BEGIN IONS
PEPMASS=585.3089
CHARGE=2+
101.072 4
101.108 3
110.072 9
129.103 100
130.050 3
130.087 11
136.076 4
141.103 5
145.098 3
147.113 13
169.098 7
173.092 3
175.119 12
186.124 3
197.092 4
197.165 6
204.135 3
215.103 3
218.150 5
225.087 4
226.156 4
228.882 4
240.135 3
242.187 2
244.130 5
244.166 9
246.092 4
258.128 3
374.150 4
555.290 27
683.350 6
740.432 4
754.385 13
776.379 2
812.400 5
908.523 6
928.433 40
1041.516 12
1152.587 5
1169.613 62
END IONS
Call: KIC[Propionamide]AQPGPER 90%
Mods: propionamide on C3
Mass error: +0.8 ppm
Intensity explained: 44%
Bond coverage: 6 of 9
From protein: Surfeit locus protein 6 (Surf6, P70279)
Protein positions: 17-26
Taxon: Mus musculus
Neutral mass: 1168.603 Da
Residues whose order the peaks leave open: P6-E9
Peaks accounted for: 101.072 Q immonium, 101.108 a1, 175.119 y1, 242.187 b2, 374.150 internal-C[Propionamide]AQ, 555.290 y5, 683.350 y6, 754.385 y7, 928.433 y8, 1041.516 y9, 1169.613 p

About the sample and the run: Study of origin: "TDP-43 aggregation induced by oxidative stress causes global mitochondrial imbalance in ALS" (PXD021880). Organism(s): Mus musculus. Proteolysis: trypsin. Mass spectrometer used: Q Exactive HF. Charge deconvolution was applied to those fragments whose charge was readable.